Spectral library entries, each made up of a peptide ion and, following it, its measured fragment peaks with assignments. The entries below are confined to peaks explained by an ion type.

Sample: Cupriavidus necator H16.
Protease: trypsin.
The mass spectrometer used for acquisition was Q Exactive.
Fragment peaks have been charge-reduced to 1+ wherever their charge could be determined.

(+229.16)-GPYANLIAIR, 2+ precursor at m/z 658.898
112.0879 : 2.7 [R-NH3 immonium]
136.0765 : 5.5 [Y immonium]
158.0933 : 5.6 [y1-NH3]
175.1200 : 28.3 [y1]
230.1715 : 30.6 [cleaved tag]
259.1980 : 3.6 [a1]
271.1769 : 4.2 [y2-NH3]
287.1958 : 11.6 [b1]
342.2144 : 2.7 [y3-NH3]
359.2412 : 2.5 [y3]
547.3109 : 3.5 [b3]
618.3464 : 8.4 [b4]
732.3904 : 24.3 [b5]
770.4919 : 2.8 [y7]
817.4778 : 4.0 [a6]
845.4742 : 19.1 [b6]
958.5582 : 6.9 [b7]
1029.5999 : 15.2 [b8]
1316.7920 : 100.0 [parent]
Est. probability: 99%